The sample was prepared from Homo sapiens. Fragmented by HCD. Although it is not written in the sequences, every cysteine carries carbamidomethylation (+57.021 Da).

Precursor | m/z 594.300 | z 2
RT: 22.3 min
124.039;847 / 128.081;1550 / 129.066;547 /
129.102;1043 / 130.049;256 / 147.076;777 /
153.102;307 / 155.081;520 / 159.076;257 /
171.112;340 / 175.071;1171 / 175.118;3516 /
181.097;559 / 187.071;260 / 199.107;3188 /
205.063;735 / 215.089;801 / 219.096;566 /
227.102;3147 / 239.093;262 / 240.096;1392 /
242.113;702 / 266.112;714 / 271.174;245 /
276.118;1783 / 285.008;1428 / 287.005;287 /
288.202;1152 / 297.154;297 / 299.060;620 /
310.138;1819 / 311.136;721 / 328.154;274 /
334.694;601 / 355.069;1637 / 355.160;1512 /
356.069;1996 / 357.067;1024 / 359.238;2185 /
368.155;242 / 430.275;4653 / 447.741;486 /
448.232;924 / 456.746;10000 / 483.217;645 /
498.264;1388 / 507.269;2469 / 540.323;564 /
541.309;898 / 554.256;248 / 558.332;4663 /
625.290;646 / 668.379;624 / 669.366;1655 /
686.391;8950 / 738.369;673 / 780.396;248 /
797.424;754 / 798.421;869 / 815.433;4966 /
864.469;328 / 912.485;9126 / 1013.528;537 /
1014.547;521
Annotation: 171.112 -> internal-TP-CO; 175.118 -> y1; 181.097 -> internal-TP-H2O; 199.107 -> internal-TP; 227.102 -> internal-PE; 271.174 -> y2-NH3; 288.202 -> y2; 355.160 -> internal-PEQ; 359.238 -> y3; 430.275 -> y4; 447.741 -> y8-H2O++; 448.232 -> y8-NH3++; 456.746 -> y8++; 483.217 -> internal-PEQQ; 498.264 -> y9-H2O++; 507.269 -> y9++; 541.309 -> y5-NH3; 554.256 -> internal-PEQQA; 558.332 -> y5; 625.290 -> internal-PEQQAA; 669.366 -> y6-NH3; 686.391 -> y6; 797.424 -> y7-H2O; 815.433 -> y7; 912.485 -> y8; 1013.528 -> y9
Candidate peptides:
1. [+43.0058]-MTPEQQAAIR (confidence 0.90)
Modifications: carbamylation on the N-terminus
Molecular formula: C48H82N16O17S
Calculated monoisotopic mass: 1186.5765 Da
Taxon: Homo sapiens
Measured neutral mass: 1186.585 Da
Residues the ladder does not order: none